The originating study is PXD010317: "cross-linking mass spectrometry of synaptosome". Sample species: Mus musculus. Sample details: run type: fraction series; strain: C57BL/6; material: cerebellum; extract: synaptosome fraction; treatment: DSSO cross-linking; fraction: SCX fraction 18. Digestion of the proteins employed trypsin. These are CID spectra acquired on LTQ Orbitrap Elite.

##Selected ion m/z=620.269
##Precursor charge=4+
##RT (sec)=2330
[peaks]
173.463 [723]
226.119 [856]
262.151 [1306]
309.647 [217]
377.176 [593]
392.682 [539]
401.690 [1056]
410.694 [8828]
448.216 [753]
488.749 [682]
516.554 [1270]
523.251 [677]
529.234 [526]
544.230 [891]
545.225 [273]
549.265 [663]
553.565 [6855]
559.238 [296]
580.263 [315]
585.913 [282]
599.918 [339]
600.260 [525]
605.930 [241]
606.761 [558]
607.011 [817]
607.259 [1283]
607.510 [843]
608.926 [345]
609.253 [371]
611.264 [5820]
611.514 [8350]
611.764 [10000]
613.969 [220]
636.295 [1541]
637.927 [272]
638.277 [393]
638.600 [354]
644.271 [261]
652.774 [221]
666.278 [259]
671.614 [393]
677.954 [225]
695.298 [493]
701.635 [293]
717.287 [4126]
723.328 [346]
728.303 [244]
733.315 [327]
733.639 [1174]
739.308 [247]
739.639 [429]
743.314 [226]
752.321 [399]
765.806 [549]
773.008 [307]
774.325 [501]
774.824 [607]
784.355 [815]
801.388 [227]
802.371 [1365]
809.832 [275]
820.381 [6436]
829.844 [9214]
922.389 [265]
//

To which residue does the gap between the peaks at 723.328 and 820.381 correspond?
Taking the difference yields 97.053, in agreement with proline (P), residue mass 97.053.

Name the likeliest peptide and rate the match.
  MIEHPGHEDEEEPQPSSTADSR	99%

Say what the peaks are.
{"226.119": "int(PQ)", "262.151": "y2", "309.647": "y6-H2O(2+)", "377.176": "y3", "392.682": "b7-H2O(2+)", "401.690": "b7(2+)", "410.694": "y8(2+)", "448.216": "y4", "523.251": "y10(2+)", "549.265": "y5", "553.565": "b14(3+)", "559.238": "y20(4+)", "585.913": "b15(3+)", "636.295": "y6", "717.287": "b12(2+)", "723.328": "y7", "739.639": "b20(3+)", "765.806": "b13(2+)", "774.325": "y14(2+)", "774.824": "y14(2+) M+1", "784.355": "b7-H2O", "802.371": "b7", "820.381": "y8", "829.844": "b14(2+)"}